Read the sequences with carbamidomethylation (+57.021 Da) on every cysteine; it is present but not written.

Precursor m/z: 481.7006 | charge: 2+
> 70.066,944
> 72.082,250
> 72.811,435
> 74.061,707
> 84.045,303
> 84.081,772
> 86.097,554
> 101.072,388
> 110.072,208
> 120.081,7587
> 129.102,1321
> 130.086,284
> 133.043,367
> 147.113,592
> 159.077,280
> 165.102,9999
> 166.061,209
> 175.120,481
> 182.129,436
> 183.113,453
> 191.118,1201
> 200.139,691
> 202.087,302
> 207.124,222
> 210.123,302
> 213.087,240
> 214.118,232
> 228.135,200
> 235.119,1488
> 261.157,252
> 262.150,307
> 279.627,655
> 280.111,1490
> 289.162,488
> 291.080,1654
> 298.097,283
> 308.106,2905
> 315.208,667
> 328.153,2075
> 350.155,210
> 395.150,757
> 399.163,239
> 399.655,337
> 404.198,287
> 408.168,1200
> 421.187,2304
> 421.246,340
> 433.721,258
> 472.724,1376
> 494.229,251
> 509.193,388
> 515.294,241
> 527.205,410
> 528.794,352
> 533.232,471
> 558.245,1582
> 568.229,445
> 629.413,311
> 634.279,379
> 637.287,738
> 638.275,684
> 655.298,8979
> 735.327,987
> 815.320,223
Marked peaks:
147.113,y1
261.157,y2
421.187,y3
558.245,y4
279.627,y4++
655.298,y5
328.153,y5++
408.168,y6++
308.106,b2
129.102,y1-H2O
130.086,y1-NH3
638.275,y5-NH3
399.655,y6-NH3++
280.111,a2
207.124,int(PH-CO)
235.119,int(PH)
298.097,int(HC)
395.150,int(CPH)
509.193,int(PHCN)
70.066,Imm-P
84.081,Imm-K-NH3
110.072,Imm-H
120.081,Imm-F
133.043,Imm-C(cam)
Possible sequences: {"FCPHCNK": "probable"}
Modifications: only the fixed ones | Molecular formula: C40H59N13O11S2 | Monoisotopic mass: 961.3898 Da | Intensity explained: 57% | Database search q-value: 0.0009

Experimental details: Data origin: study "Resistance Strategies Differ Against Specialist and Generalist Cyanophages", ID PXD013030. Experimental condition: organism: Synechococcus; treatment: cyanophage infection. Protease used: trypsin. Mass spectrometer Q Exactive, fragmentation HCD.